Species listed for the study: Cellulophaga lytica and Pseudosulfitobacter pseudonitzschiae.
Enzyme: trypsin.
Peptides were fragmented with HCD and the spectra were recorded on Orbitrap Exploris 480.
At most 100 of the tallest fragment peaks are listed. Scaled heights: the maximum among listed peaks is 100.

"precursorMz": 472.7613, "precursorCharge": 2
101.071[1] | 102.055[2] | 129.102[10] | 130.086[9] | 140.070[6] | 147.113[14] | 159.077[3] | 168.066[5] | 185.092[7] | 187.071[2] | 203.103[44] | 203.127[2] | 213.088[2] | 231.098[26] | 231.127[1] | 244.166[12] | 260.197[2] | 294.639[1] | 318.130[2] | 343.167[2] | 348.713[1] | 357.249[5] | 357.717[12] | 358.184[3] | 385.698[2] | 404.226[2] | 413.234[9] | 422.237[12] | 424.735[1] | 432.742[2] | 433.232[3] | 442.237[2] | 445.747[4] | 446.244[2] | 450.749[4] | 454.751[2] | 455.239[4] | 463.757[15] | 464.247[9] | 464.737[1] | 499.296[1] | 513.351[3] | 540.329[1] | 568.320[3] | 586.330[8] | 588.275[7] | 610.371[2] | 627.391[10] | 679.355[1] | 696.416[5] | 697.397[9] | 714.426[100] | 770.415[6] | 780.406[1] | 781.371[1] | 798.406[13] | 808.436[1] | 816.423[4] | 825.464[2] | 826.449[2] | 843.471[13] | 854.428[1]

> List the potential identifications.
TESNRPLK
Match probability: 99%

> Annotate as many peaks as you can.
y1 = 147.113; y2 = 260.197; y3 = 357.249; y4 = 513.351; y5 = 627.391; y6 = 714.426; y6^2 = 357.717; y7 = 843.471; y7^2 = 422.237; b2 = 231.098; b3 = 318.130; b5 = 588.275; b5^2 = 294.639; b6^2 = 343.167; b7 = 798.406; y1-18 = 129.102; y1-17 = 130.086; y5-17 = 610.371; y6-18 = 696.416; y6-17 = 697.397; y6-18^2 = 348.713; y7-18 = 825.464; y7-17 = 826.449; y7-18^2 = 413.234; b2-18 = 213.088; b7-18 = 780.406; a2 = 203.103; a7 = 770.415; p-18^2 = 463.757; p-17^2 = 464.247; SNR internal = 358.184; SNRP internal = 455.239; imm E = 102.055

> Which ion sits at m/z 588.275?
What appears at m/z 588.275 is b5, namely the first 5 residues (TESNR), charge 1+.

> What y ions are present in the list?
y1, y2, y3, y4, y5, y6 and y7.

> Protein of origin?
DNA-directed RNA polymerase subunit beta' (rpoC, F0RA29, Cellulophaga lytica), residues 335 to 342.